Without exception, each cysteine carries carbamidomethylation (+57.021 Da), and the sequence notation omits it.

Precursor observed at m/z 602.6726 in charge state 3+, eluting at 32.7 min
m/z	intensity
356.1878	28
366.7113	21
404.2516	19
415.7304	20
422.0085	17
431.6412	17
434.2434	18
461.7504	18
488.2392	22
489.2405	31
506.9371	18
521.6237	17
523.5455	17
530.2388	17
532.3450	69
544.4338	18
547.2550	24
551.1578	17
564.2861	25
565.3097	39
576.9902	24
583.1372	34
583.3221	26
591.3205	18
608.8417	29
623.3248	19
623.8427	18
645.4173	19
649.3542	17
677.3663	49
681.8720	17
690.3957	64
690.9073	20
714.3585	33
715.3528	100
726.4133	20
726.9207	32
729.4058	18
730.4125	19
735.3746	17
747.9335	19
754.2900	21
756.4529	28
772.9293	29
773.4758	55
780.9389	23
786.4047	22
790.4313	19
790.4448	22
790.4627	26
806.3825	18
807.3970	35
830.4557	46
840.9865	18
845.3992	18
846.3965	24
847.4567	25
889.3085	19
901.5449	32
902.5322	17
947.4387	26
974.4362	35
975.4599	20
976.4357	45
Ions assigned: y4+ (404.2516), y5+ +K (532.3450), y6+ +L (645.4173), y7+ +Q (773.4758), y8+ +Q (901.5449), y12++ (690.3957), b3+ +LNQ (356.1878), b5+ +AH (564.2861), b6+ +L (677.3663), b14++ (780.9389), b15++ +V (830.4557), y7-NH3+ (756.4529), y12-NH3++ (681.8720), b5-NH3+ (547.2550)
Ranked matches:
  LNQAHLEVQQLKASVK (prob. 99%)
PTMs: none | Molecular formula: C79H136N24O24 | Calculated mass: 1805.0159 Da | Precursor error: -11.0 ppm | Bond coverage: 11 of 15 | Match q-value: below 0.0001 | Measured neutral mass: 1804.996 Da | Order not shown by the fragments: L1-Q3, E7-V8, A13-S14

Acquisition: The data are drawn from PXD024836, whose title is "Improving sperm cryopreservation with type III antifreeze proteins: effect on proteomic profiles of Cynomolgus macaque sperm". Sample conditions: organism: Macaca fascicularis; material: sperm. The proteins had been digested by trypsin. The instrument used was timsTOF Pro.